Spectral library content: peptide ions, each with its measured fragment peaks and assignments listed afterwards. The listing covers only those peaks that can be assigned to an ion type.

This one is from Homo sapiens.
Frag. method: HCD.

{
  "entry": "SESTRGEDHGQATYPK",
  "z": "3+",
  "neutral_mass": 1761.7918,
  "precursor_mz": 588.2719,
  "mz_array": [110.072,129.103,130.087,136.076,147.113,189.088,217.082,226.155,227.139,244.166,253.093,407.230,451.232,500.212,508.281,508.744,516.248,519.717,528.723,579.316,582.268,582.602,583.748,592.751,619.262,619.767,628.270,669.788,678.793,690.352,707.374,719.336,747.328,751.321,760.326,764.395,773.868,862.355,999.412,1056.440],
  "intensity_array": [187,174,52,166,146,217,156,237,33,841,33,90,119,214,42,90,91,40,191,73,234,299,52,374,41,41,335,999,295,36,62,36,195,248,200,302,252,403,87,56],
  "annotation": ["imm(H)","y1-H2O","y1-NH3","imm(Y)","y1","a2","b2","y2-H2O","y2-NH3","y2","DH internal","y3","y8++","b9++","y4","y9++","y14+++","b10-H2O++","b10++","y5","p-H2O+++","p-NH3+++","b11-H2O++","b11++","b12-H2O++","b12-H2O++ iso1","b12++","b13-H2O++","b13++","y6-NH3","y6","a7","b7","b14-H2O++","b14++","y7","y14++","b8","b9","b10"]
}
Estimated confidence: high

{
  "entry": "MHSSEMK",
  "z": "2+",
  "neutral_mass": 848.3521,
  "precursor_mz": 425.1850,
  "mz_array": [110.072,129.103,130.087,147.113,157.062,175.072,207.089,217.083,225.099,241.113,260.144,261.125,269.108,278.154,286.104,304.115,338.130,350.659,356.140,359.664,389.187,407.202,416.180,435.155,441.175,443.173,494.230,544.221,554.205,563.251,572.216,581.262,685.248,700.310,703.254,718.321],
  "intensity_array": [304,322,255,357,39,32,18,23,118,223,67,19,999,622,158,209,41,245,110,775,58,33,123,33,199,30,147,66,215,65,290,914,31,77,37,341],
  "annotation": ["imm(H)","y1-H2O","y1-NH3","y1","SS-H2O internal","SS internal","HS-H2O internal","SE internal","HS internal","a2","y2-H2O","y2-NH3","b2","y2","SSE-H2O internal","SSE internal","b3-H2O","y6-H2O++","b3","y6++","y3-H2O","y3","p-H2O++","SSEM internal","HSSE internal","b4","y4","a5","b5-H2O","y5-H2O","b5","y5","b6-H2O","y6-H2O","b6","y6"]
}
Estimated confidence: high

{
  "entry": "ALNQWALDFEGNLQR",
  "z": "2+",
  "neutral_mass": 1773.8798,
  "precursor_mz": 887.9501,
  "mz_array": [120.081,157.134,159.092,175.119,185.129,299.171,427.230,429.190,587.326,613.312,716.371,863.439,961.434,978.465,1091.548,1162.585,1348.666,1349.674],
  "intensity_array": [182,564,228,501,484,190,155,164,502,121,216,999,108,549,482,670,107,138],
  "annotation": ["imm(F)","a2","imm(W)","y1","b2","b3","b4","NQW internal","y5","b5","y6","y7","y8-NH3","y8","y9","y10","y11","y11 iso1"]
}
Estimated confidence: high